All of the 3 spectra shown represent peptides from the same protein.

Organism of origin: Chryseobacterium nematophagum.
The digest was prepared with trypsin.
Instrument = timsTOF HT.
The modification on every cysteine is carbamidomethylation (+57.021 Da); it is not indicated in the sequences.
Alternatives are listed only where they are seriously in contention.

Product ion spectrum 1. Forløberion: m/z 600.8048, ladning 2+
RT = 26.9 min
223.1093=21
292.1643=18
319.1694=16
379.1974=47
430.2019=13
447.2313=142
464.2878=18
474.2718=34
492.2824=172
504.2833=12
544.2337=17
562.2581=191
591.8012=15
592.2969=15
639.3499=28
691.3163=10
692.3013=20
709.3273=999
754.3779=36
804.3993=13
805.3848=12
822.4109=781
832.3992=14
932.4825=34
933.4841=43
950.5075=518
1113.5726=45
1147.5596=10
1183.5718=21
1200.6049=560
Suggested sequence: SYKIFDQSGR (confident)
Ion assignments:
223.1093	a2
292.1643	int. YK
319.1694	y3
379.1974	b3
430.2019	y4-NH3
447.2313	y4
464.2878	a4
474.2718	b4-H2O
492.2824	b4
504.2833	int. KIFD
562.2581	y5
591.8012	precursor-H2O^2
592.2969	precursor-NH3^2
639.3499	b5
691.3163	y6-H2O
692.3013	y6-NH3
709.3273	y6
754.3779	b6
804.3993	y7-H2O
805.3848	y7-NH3
822.4109	y7
933.4841	y8-NH3
950.5075	y8
1113.5726	y9
1200.6049	precursor

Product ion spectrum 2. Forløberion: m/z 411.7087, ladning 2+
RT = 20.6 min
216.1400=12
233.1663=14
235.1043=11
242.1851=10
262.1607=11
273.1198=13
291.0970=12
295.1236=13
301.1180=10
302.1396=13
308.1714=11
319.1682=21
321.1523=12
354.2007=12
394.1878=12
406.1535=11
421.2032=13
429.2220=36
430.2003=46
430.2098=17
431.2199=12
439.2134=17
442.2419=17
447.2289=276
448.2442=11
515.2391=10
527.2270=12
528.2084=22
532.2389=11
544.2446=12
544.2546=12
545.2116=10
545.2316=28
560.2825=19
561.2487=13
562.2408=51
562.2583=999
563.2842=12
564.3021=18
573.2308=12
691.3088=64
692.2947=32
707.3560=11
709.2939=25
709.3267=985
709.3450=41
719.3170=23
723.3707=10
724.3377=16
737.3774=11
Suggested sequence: IFDQSGR (confident)
Ion assignments:
233.1663	a2
273.1198	y5-NH3^2
319.1682	y3
429.2220	y4-H2O
430.2003	y4-NH3
447.2289	y4
544.2446	y5-H2O
545.2316	y5-NH3
562.2583	y5
691.3088	y6-H2O
692.2947	y6-NH3
709.3267	y6

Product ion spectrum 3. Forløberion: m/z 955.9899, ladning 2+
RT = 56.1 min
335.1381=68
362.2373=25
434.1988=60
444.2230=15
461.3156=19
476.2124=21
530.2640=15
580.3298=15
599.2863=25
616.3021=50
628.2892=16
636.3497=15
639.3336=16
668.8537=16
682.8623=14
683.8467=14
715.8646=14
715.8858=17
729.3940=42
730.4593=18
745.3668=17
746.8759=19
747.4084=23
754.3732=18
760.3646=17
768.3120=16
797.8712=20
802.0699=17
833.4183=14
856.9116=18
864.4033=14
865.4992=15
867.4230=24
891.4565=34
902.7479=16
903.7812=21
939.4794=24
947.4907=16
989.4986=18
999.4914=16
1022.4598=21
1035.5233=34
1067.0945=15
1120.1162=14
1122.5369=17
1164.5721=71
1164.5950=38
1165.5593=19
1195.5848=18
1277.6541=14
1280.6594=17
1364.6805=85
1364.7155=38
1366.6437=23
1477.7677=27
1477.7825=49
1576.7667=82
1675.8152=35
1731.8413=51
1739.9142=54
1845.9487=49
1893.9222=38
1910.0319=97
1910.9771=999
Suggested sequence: GNYVISIETENETVSKK (confident)
Ion assignments:
335.1381	b3
362.2373	y3
434.1988	b4
461.3156	y4
530.2640	b5-NH3
616.3021	b6-H2O
639.3336	y11^2
682.8623	y12^2
729.3940	b7-H2O
747.4084	b7
947.4907	precursor-NH3^2
1035.5233	y9
1164.5721	y10
1277.6541	y11
1364.6805	y12
1477.7677	y13
1739.9142	y15
1910.9771	precursor

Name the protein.
T9SS C-terminal target domain-containing protein (D1632_13610, A0A3M7L9H3).

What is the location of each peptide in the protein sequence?
SYKIFDQSGR (227-236), IFDQSGR (230-236), GNYVISIETENETVSKK (259-275).

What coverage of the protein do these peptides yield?
They cover 27 of 278 residues (10%).